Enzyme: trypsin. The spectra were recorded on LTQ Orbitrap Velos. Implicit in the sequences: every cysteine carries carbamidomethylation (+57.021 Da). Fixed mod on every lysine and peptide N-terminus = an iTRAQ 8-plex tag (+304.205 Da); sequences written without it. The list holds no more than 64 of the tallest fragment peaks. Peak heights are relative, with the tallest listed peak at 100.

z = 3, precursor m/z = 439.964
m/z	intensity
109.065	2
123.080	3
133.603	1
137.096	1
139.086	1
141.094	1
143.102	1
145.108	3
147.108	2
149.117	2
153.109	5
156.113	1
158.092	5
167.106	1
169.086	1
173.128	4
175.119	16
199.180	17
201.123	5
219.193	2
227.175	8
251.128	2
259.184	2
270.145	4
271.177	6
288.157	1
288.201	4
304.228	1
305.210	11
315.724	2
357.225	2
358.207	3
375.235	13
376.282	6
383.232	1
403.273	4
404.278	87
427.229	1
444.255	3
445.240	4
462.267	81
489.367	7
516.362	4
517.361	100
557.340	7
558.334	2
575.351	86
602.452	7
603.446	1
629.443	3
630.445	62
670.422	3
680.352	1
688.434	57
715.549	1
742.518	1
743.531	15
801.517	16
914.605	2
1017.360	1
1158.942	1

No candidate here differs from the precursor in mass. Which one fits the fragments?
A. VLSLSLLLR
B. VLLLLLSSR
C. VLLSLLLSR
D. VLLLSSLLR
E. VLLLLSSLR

Selected: E, VLLLLSSLR. Counting the matched b and y ions gives 6 for A, 10 for B, 8 for C, 10 for D and 12 for E.

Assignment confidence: high
Marked peaks: b2 (517.361), b1 (404.278), y5 (575.351), y4 (462.267), b3 (630.445), y6 (688.434), int LL-CO (199.180), y7 (801.517), y1 (175.119), b4 (743.531), y3 (375.235), cleaved tag (305.210), int LL (227.175), a3 (602.452), a2 (489.367), y5-H2O (557.340), y2-NH3 (271.177), a1 (376.282), int LS (201.123), y1-NH3 (158.092), y4-NH3 (445.240), int LSS-H2O (270.145), y2 (288.201), int LS-CO (173.128), y4-H2O (444.255), y3-NH3 (358.207), y6-H2O (670.422), y3-H2O (357.225), y8 (914.605), int LSS (288.157)